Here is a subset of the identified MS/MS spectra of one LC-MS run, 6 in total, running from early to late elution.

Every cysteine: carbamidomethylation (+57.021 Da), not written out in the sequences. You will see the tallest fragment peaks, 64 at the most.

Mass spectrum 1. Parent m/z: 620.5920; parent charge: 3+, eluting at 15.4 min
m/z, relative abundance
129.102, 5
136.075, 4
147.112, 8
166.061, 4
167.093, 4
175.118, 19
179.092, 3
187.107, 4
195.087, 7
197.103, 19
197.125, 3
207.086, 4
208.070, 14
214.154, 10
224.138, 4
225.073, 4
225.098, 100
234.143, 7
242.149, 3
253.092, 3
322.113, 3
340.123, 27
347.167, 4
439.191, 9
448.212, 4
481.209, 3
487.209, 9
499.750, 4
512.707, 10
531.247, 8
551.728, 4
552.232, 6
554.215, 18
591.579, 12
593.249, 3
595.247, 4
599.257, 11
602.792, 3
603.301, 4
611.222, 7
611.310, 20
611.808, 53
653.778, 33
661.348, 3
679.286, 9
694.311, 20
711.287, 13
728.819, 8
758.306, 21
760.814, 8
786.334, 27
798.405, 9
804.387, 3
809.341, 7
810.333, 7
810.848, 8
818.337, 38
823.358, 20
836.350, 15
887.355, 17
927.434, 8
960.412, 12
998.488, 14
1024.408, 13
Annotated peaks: 136.08 is immonium Y | 175.12 is y1 | 197.10 is a2 | 207.09 is b2-H2O | 225.10 is b2 | 253.09 is internal-HD | 322.11 is b3-H2O | 340.12 is b3 | 347.17 is y3 | 439.19 is b4 | 448.21 is y4 | 487.21 is b9 2+ | 512.71 is y8 2+ | 531.25 is y5-CH4SO | 551.73 is b10 2+ | 554.22 is b5 | 591.58 is y15 3+ | 595.25 is y5 | 599.26 is precursor-CH4SO 3+ | 653.78 is y11 2+ | 679.29 is y12-CH4SO 2+ | 694.31 is y6-CH4SO | 711.29 is y12 2+ | 728.82 is y13-CH4SO 2+ | 758.31 is y6 | 760.81 is y13 2+ | 786.33 is y14-CH4SO 2+ | 809.34 is y14-H2O 2+ | 818.34 is y14 2+ | 823.36 is y7-CH4SO | 836.35 is b8 | 887.36 is y7 | 960.41 is y8-CH4SO | 1024.41 is y8
Call: SHDVDGPQHEYM[+15.9949]TGDR
Probability: 0.99

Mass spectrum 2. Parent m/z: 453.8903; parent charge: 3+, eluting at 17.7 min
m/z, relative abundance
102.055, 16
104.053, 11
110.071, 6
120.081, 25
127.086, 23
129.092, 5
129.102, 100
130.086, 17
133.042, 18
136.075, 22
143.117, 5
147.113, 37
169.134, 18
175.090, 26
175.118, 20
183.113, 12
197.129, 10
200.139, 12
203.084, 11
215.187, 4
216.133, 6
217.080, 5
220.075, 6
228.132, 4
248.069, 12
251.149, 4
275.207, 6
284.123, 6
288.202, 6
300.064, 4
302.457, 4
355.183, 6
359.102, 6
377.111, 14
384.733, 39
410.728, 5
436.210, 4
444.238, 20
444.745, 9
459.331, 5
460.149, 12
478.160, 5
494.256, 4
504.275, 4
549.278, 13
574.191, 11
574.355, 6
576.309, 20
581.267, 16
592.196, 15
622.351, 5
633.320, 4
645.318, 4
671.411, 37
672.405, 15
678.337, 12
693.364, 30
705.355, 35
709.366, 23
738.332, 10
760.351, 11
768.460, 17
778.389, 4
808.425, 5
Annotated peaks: 102.06 is immonium E | 129.10 is y1-H2O | 130.09 is y1-NH3 | 133.04 is a1 | 147.11 is y1 | 220.08 is a2 | 248.07 is b2 | 275.21 is y2 | 284.12 is internal-PDA | 359.10 is b3-H2O | 377.11 is b3 | 384.73 is y7 2+ | 459.33 is y4 | 460.15 is b4-H2O | 478.16 is b4 | 494.26 is internal-PPDAL | 574.19 is b5-H2O | 574.36 is y5 | 592.20 is b5 | 622.35 is internal-PPDALK | 671.41 is y6 | 768.46 is y7
Call: CSETNPPDALKK
Probability: 0.99

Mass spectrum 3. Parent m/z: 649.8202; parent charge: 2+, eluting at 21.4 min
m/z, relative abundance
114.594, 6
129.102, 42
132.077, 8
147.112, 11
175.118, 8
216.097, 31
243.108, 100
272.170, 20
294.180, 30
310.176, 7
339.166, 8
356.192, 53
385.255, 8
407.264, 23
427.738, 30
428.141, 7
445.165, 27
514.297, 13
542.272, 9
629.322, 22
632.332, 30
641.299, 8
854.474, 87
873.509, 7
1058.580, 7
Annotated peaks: 175.12 is y1 | 216.10 is b2 | 272.17 is y2 | 385.26 is y3 | 427.74 is y7 2+ | 428.14 is b4-NH3 | 445.17 is b4 | 514.30 is y4 | 542.27 is y9 2+ | 629.32 is y5 | 641.30 is precursor-NH3 2+ | 854.47 is y7
Call: TNNDPKDELPR
Probability: 0.99

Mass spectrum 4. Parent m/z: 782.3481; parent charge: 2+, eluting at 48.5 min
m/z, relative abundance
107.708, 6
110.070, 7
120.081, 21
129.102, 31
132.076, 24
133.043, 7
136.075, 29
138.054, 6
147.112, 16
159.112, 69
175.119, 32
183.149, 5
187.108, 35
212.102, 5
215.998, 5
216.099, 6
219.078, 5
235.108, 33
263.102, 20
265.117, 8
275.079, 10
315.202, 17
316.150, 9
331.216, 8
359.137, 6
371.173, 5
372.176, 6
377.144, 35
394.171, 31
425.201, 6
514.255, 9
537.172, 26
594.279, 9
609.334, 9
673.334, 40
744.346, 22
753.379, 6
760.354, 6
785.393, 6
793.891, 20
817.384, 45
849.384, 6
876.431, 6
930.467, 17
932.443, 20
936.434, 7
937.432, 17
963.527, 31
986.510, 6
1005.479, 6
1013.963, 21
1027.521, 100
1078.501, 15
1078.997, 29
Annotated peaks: 120.08 is immonium F | 129.10 is y1-H2O | 133.04 is immonium C(cam) | 147.11 is y1 | 212.10 is internal-NP | 235.11 is a2 | 263.10 is b2 | 275.08 is internal-NC | 315.20 is y3 | 359.14 is b3-H2O | 371.17 is internal-CPL | 372.18 is y7-NH3 2+ | 377.14 is b3 | 537.17 is b4 | 594.28 is y11 2+ | 609.33 is y6-CH4SO | 673.33 is y6 | 817.38 is y8 | 930.47 is y9 | 963.53 is y10-CH4SO | 1027.52 is y10
Call: DFNCPLGSPM[+15.9949]NPAK
Probability: 0.99

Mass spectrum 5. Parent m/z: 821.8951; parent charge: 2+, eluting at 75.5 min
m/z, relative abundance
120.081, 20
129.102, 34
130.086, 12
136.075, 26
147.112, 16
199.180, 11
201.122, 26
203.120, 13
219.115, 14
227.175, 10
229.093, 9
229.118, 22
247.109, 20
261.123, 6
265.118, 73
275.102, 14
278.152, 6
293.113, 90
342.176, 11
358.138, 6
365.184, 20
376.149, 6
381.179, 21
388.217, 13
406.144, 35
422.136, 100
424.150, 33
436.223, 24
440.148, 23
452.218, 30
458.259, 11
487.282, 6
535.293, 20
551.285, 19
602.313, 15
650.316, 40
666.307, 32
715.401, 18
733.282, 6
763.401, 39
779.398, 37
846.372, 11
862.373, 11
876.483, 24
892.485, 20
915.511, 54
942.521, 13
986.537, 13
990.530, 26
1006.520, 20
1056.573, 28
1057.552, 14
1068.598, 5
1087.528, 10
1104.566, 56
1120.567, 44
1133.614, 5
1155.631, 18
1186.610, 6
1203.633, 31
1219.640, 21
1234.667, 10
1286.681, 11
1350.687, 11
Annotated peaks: 129.10 is y1-H2O | 130.09 is y1-NH3 | 136.08 is immonium Y | 147.11 is y1 | 199.18 is internal-LI-CO | 201.12 is internal-ID-CO | 219.12 is internal-M[+15.9949]V-CO | 227.18 is internal-LI | 229.09 is internal-NN | 229.12 is internal-ID | 247.11 is internal-M[+15.9949]V | 261.12 is y2-NH3 | 265.12 is a2 | 275.10 is b2-H2O | 278.15 is y2 | 293.11 is b2 | 342.18 is internal-NNL | 365.18 is y3 | 376.15 is b3-CH4SO | 422.14 is b3-H2O | 436.22 is y4 | 440.15 is b3 | 535.29 is y5 | 650.32 is y6 | 763.40 is y7 | 862.37 is b7-H2O | 876.48 is y8 | 990.53 is y9 | 1087.53 is y10-NH3 | 1104.57 is y10 | 1186.61 is y11-NH3 | 1203.63 is y11 | 1286.68 is y12-CH4SO | 1350.69 is y12
Call: EYM[+15.9949]VNNLIDVASMK
Probability: 0.99

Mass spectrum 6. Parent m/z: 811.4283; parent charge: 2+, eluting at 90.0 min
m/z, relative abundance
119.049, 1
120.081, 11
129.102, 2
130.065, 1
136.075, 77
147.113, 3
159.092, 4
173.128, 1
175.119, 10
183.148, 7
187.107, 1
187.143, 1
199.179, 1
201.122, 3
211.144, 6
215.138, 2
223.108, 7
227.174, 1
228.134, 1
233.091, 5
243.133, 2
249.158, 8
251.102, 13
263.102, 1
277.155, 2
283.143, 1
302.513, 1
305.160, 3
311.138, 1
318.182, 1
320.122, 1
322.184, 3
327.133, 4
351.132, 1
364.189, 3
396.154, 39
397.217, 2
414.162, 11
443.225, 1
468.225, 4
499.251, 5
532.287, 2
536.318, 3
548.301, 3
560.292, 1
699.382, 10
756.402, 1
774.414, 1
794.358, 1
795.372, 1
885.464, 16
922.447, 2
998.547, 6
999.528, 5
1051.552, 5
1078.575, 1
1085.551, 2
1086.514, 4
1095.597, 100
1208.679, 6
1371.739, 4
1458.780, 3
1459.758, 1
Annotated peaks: 120.08 is immonium F | 136.08 is immonium Y | 159.09 is immonium W | 175.12 is y1 | 183.15 is internal-LP-CO | 187.14 is internal-TL-CO | 211.14 is internal-LP | 215.14 is internal-TL | 223.11 is a2 | 233.09 is b2-H2O | 249.16 is internal-YL-CO | 251.10 is b2 | 277.16 is internal-YL | 305.16 is y2-NH3 | 322.18 is y2 | 364.19 is internal-SYL | 396.15 is b3-H2O | 414.16 is b3 | 536.32 is y4 | 548.30 is y8 2+ | 699.38 is y5 | 774.41 is internal-PLWYTL | 885.46 is y6 | 998.55 is y7 | 1078.58 is y8-NH3 | 1086.51 is b8 | 1095.60 is y8 | 1208.68 is y9 | 1371.74 is y10 | 1458.78 is y11
Call: YSYLPLWYTLFR
Probability: 0.99

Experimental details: This sample is of Nasonia vitripennis origin. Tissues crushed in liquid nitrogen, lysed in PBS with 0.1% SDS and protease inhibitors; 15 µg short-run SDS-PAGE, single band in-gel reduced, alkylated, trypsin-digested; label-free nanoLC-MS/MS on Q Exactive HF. Proteins were subjected to digestion with trypsin. Run on Q Exactive HF.